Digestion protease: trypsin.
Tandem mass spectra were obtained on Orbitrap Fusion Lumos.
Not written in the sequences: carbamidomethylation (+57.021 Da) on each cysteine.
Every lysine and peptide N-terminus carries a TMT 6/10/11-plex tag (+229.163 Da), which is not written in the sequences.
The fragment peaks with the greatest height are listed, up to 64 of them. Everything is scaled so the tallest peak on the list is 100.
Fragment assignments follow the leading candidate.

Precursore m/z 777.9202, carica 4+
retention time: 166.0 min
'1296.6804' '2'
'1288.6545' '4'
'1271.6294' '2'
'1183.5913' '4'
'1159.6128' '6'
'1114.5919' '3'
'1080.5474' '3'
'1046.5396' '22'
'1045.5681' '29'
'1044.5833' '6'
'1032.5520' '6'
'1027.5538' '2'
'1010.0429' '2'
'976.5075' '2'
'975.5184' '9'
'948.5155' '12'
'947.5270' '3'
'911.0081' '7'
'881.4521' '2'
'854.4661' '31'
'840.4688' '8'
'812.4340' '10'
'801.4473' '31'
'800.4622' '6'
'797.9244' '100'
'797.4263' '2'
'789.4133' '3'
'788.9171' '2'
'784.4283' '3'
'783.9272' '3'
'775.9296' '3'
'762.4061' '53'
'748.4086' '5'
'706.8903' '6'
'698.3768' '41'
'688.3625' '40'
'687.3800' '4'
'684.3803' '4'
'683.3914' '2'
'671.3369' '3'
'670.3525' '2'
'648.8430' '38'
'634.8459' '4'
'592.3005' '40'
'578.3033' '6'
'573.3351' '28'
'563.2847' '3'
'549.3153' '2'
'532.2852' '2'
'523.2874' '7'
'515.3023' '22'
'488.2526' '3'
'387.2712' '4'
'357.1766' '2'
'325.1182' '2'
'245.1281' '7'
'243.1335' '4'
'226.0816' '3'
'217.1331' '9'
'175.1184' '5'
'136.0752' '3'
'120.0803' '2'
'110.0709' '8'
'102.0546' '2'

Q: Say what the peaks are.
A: {"175.1184": "y1", "387.2712": "y3", "573.3351": "y5", "688.3625": "y6", "801.4473": "y7", "948.5155": "y8", "1045.5681": "y9", "523.2874": "y9²⁺", "1159.6128": "y10", "1288.6545": "y11", "515.3023": "b3", "683.3914": "b5", "812.4340": "b6", "1046.5396": "b8", "1183.5913": "b9", "592.3005": "b9²⁺", "1296.6804": "b10", "648.8430": "b10²⁺", "698.3768": "b11²⁺", "762.4061": "b12²⁺", "797.9244": "b13²⁺", "854.4661": "b14²⁺", "911.0081": "b15²⁺", "1032.5520": "b17²⁺", "670.3525": "y6-H2O", "671.3369": "y6-NH3", "1027.5538": "y9-H2O", "1271.6294": "y11-NH3", "788.9171": "b13-H2O²⁺", "789.4133": "b13-NH3²⁺", "217.1331": "PF-CO internal", "243.1335": "IE internal", "245.1281": "PF internal", "357.1766": "IEN internal", "102.0546": "immonium E", "110.0709": "immonium H", "120.0803": "immonium F", "136.0752": "immonium Y"}

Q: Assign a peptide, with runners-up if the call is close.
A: {"LGDPAEYAHLVQAIIENPFIN(+0.98)GEVIR": 0.98}

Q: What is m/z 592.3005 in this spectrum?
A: Ion b9²⁺ is the peak at m/z 592.3005: the first 9 residues (LGDPAEYAH), charge 2+.

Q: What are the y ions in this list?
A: y1, y3, y5, y6, y7, y8, y9, y10 and y11.

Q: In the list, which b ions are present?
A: b3, b5, b6, b8, b9, b10, b11, b12, b13, b14, b15 and b17.

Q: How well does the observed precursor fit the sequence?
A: From the calculated m/z, 777.9196, an error of +0.7 ppm follows.